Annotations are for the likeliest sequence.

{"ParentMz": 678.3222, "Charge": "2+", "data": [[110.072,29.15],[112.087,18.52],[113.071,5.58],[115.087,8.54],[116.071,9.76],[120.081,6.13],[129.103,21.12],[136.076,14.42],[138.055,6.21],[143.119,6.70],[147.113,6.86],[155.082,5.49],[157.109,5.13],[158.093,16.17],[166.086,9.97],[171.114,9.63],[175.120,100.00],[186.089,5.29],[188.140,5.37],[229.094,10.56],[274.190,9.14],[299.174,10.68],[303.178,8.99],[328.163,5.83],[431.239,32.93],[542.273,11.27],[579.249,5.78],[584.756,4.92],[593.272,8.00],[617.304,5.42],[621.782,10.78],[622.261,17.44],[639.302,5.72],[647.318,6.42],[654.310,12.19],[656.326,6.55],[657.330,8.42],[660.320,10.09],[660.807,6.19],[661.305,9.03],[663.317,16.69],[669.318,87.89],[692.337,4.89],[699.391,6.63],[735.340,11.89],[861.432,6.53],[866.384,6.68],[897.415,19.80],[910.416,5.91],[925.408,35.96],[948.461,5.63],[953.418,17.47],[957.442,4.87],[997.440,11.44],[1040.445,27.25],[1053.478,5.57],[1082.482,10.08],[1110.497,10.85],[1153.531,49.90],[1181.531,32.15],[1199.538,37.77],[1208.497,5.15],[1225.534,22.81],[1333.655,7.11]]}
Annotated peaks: no assignments
Best match: no confident match

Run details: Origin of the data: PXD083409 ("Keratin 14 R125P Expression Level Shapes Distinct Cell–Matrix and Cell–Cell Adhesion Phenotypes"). In terms of species, the sample is from Homo sapiens. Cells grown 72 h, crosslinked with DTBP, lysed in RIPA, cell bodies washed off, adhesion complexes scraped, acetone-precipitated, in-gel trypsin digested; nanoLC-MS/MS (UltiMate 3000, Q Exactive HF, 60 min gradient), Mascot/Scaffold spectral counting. Recorded for this sample: material: integrin adhesion complexes from keratinocytes; time: 72 h culture; extract: DTBP-crosslinked integrin adhesion complex isolation, in-gel trypsin digestion. The digestion used trypsin. Note that the instrument was Q Exactive HF.